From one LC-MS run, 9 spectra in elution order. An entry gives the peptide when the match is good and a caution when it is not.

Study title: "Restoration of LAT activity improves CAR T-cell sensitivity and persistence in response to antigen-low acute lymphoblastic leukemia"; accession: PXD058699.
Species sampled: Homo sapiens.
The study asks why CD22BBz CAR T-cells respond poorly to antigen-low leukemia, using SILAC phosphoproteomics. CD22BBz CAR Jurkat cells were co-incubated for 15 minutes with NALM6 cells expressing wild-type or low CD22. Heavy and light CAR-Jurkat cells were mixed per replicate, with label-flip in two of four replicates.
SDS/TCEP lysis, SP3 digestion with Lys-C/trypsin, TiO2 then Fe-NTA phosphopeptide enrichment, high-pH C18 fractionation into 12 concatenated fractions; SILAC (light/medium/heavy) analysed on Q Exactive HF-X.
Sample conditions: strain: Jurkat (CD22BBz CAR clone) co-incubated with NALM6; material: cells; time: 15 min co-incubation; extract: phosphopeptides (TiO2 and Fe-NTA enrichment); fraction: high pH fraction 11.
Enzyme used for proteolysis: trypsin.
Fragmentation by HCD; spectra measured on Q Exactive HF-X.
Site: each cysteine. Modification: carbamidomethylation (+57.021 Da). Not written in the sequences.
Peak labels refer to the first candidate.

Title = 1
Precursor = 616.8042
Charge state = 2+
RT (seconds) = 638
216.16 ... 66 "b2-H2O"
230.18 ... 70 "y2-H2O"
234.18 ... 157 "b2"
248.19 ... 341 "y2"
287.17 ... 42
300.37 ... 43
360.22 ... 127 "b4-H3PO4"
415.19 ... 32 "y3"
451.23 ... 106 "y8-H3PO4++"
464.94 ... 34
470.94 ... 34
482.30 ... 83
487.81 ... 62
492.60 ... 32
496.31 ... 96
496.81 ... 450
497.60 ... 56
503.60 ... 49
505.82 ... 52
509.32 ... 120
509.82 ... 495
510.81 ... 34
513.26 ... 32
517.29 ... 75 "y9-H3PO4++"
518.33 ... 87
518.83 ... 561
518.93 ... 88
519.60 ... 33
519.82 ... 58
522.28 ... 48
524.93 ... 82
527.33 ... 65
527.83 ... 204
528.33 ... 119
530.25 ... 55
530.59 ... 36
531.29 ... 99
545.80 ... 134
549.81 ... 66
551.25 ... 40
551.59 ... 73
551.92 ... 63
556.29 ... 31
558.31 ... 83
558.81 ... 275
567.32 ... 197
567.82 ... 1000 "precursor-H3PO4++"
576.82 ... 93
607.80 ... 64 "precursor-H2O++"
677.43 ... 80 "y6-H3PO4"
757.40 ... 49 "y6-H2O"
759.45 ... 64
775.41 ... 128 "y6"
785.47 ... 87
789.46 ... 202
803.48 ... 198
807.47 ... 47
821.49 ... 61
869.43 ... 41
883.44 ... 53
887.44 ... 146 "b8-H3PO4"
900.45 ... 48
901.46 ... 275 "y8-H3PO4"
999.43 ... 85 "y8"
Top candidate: TK(+4)GS(ph)PR(+6)TS(ph)PK(+4) [95%]
Mods: a SILAC label on K2, phosphorylation on S4, a heavy SILAC label on R6, phosphorylation on S8 and a SILAC label on K10
Chemical formula: C38[13C]6H73[2H]8N15O21P2
Monoisotopic mass: 1231.5910 Da
Mass error: +2.3 ppm
Backbone bonds with an ion: 4 of 9
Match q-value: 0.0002
Protein match: Enhancer of mRNA-decapping protein 4 (EDC4, Q6P2E9)
Protein's organism: Homo sapiens
Neutral mass: 1231.594 Da
Stretches of unproven order: T1-K2, G3-S4, P5-T7, P9-K10

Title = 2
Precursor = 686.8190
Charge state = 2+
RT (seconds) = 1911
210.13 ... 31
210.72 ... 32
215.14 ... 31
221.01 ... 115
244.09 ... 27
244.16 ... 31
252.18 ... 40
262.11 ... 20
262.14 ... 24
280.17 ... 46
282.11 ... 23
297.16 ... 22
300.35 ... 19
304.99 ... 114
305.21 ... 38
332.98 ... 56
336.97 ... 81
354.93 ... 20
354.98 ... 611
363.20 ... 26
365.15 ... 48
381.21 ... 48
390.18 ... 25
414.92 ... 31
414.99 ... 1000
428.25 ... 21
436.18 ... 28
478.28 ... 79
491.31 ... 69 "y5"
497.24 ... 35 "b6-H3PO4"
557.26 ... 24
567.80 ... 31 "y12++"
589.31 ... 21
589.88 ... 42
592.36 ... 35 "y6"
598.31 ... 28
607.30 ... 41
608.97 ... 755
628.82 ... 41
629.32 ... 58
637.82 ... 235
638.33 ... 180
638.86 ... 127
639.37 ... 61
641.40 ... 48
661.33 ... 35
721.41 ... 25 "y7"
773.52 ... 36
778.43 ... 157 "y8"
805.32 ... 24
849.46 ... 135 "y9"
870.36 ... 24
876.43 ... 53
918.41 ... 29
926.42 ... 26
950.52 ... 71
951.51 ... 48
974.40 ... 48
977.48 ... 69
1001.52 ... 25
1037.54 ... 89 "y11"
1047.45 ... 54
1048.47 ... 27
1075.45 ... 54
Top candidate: AS(ph)PSTAGETPSGVK(+4) [95%]
Mods: phosphorylation on S2 and a SILAC label on K14
Chemical formula: C53H86[2H]4N15O25P
Monoisotopic mass: 1371.6221 Da
Mass error: +1.0 ppm
Backbone bonds with an ion: 7 of 13
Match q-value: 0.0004
Protein match: Translation initiation factor eIF2B subunit delta (EIF2B4, Q9UI10)
Protein's organism: Homo sapiens
Neutral mass: 1371.623 Da
Stretches of unproven order: A1-S2, S4-T5, P10-K14

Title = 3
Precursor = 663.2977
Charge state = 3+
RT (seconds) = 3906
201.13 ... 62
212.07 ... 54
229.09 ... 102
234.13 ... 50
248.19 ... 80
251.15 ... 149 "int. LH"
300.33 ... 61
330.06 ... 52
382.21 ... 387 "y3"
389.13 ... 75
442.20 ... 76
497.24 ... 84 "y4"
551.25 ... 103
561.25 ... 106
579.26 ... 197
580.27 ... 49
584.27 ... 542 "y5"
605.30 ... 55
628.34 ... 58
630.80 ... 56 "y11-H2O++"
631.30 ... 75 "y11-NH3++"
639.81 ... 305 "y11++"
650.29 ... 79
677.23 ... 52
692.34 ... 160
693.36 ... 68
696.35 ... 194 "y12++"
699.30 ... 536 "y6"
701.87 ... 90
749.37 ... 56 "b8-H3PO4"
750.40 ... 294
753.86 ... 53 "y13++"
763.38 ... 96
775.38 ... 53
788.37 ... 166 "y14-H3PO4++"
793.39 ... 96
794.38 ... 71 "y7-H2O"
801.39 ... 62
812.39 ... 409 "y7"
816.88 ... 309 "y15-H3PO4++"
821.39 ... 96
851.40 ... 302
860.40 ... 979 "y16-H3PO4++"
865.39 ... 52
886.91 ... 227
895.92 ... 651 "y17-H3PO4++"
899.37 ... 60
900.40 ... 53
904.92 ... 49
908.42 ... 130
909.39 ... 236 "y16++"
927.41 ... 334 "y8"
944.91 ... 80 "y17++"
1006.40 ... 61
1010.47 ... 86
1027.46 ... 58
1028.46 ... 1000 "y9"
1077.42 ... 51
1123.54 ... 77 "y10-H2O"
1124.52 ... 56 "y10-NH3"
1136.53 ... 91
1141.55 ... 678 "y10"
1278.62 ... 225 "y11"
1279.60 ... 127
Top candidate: VASGS(ph)DLHLTDIDSDSNR(+6) [98%]
Mods: phosphorylation on S5 and a heavy SILAC label on R18
Chemical formula: C70[13C]6H125N24O36P
Monoisotopic mass: 1986.8627 Da
Mass error: +4.3 ppm
Backbone bonds with an ion: 13 of 17
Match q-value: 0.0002
Protein match: Unconventional myosin-XVIIIa (MYO18A, Q92614)
Protein's organism: Homo sapiens
Neutral mass: 1986.871 Da
Stretches of unproven order: S3-S5, S16-R18

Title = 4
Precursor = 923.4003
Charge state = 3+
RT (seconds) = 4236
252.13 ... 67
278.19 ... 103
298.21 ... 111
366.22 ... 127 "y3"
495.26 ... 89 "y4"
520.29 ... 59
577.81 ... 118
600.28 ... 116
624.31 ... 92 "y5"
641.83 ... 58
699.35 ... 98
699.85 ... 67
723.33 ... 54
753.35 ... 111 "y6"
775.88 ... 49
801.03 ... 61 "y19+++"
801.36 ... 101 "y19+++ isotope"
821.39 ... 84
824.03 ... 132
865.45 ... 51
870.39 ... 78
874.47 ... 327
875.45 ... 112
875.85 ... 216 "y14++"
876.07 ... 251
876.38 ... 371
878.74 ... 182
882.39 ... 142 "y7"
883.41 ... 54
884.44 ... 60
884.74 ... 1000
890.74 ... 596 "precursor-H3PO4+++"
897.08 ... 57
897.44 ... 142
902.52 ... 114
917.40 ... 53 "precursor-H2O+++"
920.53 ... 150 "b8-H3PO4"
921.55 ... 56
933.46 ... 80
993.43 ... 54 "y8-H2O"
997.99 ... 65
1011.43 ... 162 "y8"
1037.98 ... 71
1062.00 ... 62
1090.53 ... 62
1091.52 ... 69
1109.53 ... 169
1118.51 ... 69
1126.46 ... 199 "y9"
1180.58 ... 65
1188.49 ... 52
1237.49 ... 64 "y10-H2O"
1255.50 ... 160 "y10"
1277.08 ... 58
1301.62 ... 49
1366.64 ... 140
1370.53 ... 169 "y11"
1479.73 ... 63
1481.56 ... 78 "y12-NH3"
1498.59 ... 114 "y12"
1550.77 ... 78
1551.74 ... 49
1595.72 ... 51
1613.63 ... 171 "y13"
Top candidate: VTS(ph)FR(+6)DLIHDQDEDEEEEEGQR(+6) [60%]; or VT(ph)SFR(+6)DLIHDQDEDEEEEEGQR(+6) [40%]
Protein match: NSFL1 cofactor p47 (NSFL1C, Q9UNZ2)
Protein's organism: Homo sapiens
Neutral mass: 2767.179 Da

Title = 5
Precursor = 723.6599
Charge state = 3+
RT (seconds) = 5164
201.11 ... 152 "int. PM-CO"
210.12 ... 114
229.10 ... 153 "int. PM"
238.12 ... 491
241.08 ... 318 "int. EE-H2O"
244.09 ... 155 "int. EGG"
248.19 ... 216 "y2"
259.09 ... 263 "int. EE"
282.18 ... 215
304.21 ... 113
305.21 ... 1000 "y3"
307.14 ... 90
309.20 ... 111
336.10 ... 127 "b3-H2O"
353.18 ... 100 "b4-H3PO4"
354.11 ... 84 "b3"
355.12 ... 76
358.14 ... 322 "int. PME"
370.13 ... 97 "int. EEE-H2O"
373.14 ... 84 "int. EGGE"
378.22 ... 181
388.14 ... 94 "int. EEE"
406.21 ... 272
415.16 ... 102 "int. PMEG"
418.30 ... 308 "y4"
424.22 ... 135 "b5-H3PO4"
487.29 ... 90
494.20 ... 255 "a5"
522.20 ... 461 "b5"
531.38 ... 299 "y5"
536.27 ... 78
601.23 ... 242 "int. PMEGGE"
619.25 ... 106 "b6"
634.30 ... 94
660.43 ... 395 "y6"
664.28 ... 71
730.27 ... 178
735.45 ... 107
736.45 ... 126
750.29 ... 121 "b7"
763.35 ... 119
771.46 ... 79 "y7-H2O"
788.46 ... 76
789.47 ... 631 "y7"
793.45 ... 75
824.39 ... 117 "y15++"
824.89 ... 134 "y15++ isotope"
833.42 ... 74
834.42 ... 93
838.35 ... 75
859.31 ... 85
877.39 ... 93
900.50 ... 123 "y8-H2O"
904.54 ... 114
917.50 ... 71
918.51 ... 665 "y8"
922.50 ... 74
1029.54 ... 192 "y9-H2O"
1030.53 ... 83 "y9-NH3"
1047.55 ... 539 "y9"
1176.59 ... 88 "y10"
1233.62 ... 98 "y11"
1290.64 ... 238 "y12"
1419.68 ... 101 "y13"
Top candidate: VSS(ph)PAPMEGGEEEEELLGPK(+4) [85%]; or VS(ph)SPAPMEGGEEEEELLGPK(+4) [10%]
Mods: phosphorylation on S3 and a SILAC label on K20
Chemical formula: C88H138[2H]4N21O38PS
Monoisotopic mass: 2167.9534 Da
Mass error: +2.1 ppm
Backbone bonds with an ion: 15 of 19
Protein match: AT-rich interactive domain-containing protein 1A (ARID1A, O14497)
Protein's organism: Homo sapiens
Neutral mass: 2167.958 Da
Stretches of unproven order: V1-S3, P4-A5, P19-K20

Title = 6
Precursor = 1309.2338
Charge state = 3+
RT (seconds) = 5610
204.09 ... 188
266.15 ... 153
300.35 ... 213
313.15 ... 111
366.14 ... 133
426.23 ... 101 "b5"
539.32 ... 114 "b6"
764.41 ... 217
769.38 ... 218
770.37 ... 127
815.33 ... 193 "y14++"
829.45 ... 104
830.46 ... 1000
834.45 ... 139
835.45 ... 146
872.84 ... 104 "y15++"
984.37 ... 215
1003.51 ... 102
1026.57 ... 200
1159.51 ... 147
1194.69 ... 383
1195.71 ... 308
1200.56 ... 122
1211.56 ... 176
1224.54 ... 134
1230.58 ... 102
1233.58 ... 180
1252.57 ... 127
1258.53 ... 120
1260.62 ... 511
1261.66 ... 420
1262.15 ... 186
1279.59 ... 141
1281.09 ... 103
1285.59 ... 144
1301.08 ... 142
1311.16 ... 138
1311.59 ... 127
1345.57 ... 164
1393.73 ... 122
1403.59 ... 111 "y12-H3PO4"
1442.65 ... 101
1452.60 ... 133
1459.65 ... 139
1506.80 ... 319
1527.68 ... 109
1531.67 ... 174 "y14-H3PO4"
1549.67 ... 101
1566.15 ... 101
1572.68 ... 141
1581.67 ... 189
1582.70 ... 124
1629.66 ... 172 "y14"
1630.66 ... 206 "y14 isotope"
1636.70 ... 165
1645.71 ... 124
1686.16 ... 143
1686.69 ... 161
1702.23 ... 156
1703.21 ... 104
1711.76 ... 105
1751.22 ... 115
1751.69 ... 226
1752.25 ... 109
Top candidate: AASPVLQEDIDIEGVQSEGQDN(deam)GAEDSGDT(ph)EDELRR [55%]; or something unlisted [45%]
Neutral mass: 3924.680 Da

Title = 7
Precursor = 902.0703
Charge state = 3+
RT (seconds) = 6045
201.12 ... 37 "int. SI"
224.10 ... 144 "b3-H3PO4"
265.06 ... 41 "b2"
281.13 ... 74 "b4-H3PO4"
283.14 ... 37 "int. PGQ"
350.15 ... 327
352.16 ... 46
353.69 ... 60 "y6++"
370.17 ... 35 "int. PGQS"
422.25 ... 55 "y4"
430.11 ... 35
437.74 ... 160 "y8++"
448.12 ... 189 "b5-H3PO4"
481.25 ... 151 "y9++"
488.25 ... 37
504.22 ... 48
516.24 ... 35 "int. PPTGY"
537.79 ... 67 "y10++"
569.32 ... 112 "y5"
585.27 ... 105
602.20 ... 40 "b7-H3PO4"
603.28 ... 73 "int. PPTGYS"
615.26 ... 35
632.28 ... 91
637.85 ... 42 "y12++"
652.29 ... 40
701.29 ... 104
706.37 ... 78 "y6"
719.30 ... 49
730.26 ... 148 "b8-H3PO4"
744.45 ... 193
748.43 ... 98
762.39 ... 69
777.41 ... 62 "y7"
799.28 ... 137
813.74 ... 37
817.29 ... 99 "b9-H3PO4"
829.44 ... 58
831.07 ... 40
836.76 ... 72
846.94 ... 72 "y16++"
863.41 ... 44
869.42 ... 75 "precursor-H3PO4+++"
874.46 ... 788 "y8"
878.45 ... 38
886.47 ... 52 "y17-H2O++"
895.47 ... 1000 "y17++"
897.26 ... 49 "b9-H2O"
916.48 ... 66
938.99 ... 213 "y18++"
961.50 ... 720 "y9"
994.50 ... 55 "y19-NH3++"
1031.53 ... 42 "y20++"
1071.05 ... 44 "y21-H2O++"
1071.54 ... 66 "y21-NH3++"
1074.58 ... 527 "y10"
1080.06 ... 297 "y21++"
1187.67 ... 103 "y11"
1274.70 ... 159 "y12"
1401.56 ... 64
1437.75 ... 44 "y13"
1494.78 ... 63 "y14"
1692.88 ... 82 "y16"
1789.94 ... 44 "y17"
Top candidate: S(ph)PGGS(ph)PGQSPPTGYSILSPAHFSGPR(+6) [99%]
Mods: phosphorylation on S1, phosphorylation on S5 and a heavy SILAC label on R26
Chemical formula: C106[13C]6H170N32O42P2
Monoisotopic mass: 2703.1827 Da
Mass error: +2.4 ppm
Backbone bonds with an ion: 17 of 25
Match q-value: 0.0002
Protein match: Headcase protein homolog (HECA, Q9UBI9)
Protein's organism: Homo sapiens
Neutral mass: 2703.189 Da
Stretches of unproven order: S1-P2, G3-S5, G7-Q8, P11-T12, S23-R26

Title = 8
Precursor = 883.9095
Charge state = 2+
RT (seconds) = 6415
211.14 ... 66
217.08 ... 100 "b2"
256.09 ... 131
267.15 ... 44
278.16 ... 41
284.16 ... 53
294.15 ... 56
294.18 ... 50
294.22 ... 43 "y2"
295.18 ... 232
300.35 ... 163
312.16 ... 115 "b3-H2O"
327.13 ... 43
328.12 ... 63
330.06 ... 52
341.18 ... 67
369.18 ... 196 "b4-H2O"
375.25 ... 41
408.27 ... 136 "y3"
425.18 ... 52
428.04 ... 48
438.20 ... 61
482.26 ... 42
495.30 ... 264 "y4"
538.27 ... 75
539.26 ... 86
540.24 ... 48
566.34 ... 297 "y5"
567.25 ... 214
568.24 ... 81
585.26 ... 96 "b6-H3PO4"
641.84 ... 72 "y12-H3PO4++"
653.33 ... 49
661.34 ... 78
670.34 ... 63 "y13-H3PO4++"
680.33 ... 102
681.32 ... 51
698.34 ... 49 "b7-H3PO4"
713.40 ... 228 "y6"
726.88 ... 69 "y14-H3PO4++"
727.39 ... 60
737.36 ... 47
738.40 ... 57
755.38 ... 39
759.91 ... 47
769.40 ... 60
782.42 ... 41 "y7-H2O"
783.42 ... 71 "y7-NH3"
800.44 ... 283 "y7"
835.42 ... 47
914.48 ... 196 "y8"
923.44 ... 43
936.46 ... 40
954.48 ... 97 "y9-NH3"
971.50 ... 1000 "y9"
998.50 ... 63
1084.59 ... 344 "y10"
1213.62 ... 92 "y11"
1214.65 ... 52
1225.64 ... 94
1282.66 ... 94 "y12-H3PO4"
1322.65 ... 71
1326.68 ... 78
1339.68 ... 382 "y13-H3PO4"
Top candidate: ESIGS(ph)ELGNSFASNIR(+6) [99%]
Mods: phosphorylation on S5 and a heavy SILAC label on R16
Chemical formula: C64[13C]6H114N21O30P
Monoisotopic mass: 1765.7979 Da
Mass error: +3.7 ppm
Backbone bonds with an ion: 11 of 15
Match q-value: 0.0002
Protein match: Zinc finger MYM-type protein 4 (ZMYM4, Q5VZL5)
Protein's organism: Homo sapiens
Neutral mass: 1765.804 Da
Stretches of unproven order: E1-S2, I3-S5, I15-R16

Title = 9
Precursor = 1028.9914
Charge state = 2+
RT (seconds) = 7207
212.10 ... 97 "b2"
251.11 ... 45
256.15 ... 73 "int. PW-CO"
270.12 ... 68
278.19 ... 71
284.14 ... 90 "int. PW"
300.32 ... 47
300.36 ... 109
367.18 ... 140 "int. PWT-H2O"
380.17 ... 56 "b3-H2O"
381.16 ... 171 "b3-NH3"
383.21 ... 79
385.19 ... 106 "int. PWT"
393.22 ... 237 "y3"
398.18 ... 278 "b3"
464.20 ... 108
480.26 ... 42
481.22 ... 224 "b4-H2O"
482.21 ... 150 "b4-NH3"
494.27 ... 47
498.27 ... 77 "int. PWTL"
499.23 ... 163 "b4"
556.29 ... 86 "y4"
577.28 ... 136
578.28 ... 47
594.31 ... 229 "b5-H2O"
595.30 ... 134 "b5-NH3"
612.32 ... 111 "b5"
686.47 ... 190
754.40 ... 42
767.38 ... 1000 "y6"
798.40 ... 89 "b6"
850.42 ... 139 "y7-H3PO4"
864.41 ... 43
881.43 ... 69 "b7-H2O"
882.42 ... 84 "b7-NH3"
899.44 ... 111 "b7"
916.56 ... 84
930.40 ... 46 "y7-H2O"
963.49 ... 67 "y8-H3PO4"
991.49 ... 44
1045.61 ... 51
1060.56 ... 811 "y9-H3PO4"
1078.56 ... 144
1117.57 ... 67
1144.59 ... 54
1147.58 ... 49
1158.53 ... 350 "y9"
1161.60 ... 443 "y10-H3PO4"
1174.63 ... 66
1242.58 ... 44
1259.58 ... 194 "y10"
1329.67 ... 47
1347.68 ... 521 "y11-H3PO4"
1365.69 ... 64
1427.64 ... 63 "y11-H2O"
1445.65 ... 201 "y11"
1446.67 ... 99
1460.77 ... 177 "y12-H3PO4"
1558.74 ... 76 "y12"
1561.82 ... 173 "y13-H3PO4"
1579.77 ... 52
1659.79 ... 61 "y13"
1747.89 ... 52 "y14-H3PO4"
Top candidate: NPWTLWTPLT(ph)PNYPDR(+6) [99%]
Mods: phosphorylation on T10 and a heavy SILAC label on R16
Chemical formula: C87[13C]6H132N23O28P
Monoisotopic mass: 2055.9551 Da
Mass error: +6.4 ppm
Backbone bonds with an ion: 9 of 15
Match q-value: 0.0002
Protein match: Zinc finger protein 296 (ZNF296, Q8WUU4)
Protein's organism: Homo sapiens
Neutral mass: 2055.968 Da
Stretches of unproven order: N1-P2, P8-T10, P11-N12, P14-R16